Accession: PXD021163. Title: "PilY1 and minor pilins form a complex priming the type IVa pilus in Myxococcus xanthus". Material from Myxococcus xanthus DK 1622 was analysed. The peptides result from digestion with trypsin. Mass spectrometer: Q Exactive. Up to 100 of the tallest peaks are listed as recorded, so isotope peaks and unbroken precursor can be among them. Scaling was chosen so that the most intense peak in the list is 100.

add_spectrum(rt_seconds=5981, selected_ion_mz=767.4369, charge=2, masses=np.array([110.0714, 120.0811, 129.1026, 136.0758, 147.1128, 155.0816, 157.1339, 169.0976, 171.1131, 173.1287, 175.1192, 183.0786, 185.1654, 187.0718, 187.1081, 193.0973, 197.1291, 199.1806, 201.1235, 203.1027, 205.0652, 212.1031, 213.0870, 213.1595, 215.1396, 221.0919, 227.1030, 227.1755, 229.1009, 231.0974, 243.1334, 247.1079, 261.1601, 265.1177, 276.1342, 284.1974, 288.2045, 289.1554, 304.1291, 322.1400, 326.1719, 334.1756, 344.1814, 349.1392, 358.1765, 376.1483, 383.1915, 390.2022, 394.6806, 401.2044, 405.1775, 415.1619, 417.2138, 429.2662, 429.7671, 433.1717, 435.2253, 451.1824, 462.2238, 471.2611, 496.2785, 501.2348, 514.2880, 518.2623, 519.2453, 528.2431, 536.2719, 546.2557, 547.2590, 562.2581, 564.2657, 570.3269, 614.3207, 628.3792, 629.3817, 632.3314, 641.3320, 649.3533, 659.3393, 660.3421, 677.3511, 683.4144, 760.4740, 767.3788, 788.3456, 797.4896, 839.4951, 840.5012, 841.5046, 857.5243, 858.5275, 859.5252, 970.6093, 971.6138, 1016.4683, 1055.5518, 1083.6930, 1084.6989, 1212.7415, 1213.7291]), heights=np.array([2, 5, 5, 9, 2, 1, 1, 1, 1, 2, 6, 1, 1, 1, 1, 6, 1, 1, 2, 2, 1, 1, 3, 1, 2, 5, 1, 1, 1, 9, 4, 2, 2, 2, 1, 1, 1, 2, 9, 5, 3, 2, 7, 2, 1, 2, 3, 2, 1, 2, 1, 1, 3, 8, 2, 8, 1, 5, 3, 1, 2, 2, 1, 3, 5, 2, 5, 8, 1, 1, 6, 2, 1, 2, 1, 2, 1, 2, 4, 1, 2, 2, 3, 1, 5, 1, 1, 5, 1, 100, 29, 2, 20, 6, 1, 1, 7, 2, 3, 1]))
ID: GYTELLPPYLVLR (0.99)
Mods: none | Theoretical neutral mass: 1532.8603 Da | Intensity explained: 77% | Bonds covered: 8 of 12 | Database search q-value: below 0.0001 | Residues whose order the peaks leave open: G1-Y2, P8-V11
Fragment ions: 136.08 (Imm-Y); 175.12 (y1); 185.17 (internal LV-CO); 193.10 (a2); 199.18 (internal LL-CO); 203.10 (internal TE-CO); 213.09 (internal TE-H2O); 213.16 (internal LV); 215.14 (internal EL-CO); 221.09 (b2); 227.18 (internal LL); 231.10 (internal TE); 243.13 (internal EL); 247.11 (internal YT-H2O); 265.12 (internal YT); 288.20 (y2); 304.13 (b3-H2O); 322.14 (b3); 326.17 (internal TEL-H2O); 344.18 (internal TEL); 358.18 (internal PPY); 429.27 (y7++); 429.77 (y7++ isotope); 433.17 (b4-H2O); 451.18 (b4); 471.26 (internal LPPY); 536.27 (a5); 546.26 (b5-H2O); 547.26 (b5-H2O isotope); 564.27 (b5); 570.33 (internal PPYLV); 649.35 (a6); 659.34 (b6-H2O); 660.34 (b6-H2O isotope); 677.35 (b6); 683.41 (internal PPYLVL); 760.47 (y6); 840.50 (y7-NH3); 841.50 (y7-NH3 isotope); 857.52 (y7); 858.53 (y7 isotope); 859.53 (y7 2nd isotope); 970.61 (y8); 971.61 (y8 isotope); 1083.69 (y9); 1084.70 (y9 isotope); 1212.74 (y10)